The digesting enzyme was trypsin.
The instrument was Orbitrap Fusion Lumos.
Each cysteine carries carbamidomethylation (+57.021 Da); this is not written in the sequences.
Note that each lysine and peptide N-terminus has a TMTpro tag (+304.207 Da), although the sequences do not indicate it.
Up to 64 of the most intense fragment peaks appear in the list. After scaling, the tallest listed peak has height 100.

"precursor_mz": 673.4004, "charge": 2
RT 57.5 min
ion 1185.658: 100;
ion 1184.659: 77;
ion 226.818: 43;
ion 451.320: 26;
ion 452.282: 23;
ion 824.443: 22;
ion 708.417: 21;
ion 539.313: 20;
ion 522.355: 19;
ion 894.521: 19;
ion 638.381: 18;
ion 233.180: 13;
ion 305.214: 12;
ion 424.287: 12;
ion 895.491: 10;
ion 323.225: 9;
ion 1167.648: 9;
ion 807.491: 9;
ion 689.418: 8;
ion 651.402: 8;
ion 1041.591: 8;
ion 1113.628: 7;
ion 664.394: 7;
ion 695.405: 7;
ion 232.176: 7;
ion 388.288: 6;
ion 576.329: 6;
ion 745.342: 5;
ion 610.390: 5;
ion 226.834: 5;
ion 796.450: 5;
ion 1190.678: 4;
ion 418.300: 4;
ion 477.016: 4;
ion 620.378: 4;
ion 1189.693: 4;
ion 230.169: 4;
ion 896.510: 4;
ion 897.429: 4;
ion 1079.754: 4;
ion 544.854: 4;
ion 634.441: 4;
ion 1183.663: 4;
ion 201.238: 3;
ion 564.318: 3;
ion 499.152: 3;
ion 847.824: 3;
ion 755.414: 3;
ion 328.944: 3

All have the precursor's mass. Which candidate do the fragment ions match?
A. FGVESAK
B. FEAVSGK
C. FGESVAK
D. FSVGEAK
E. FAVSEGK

Select D (FSVGEAK). In terms of matched b and y ions, the counts are 6 for A, 4 for B, 6 for C, 12 for D and 4 for E.

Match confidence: firm
Labelled peaks: cleaved tag = 305.214, a1 = 424.287, y1 = 451.320, b1 = 452.282, y2 = 522.355, b2 = 539.313, a3 = 610.390, b3-H2O = 620.378, b3 = 638.381, y3 = 651.402, parent-H2O²⁺ = 664.394, b4 = 695.405, y4 = 708.417, a5 = 796.450, y5 = 807.491, b5 = 824.443, y6 = 894.521, b6 = 895.491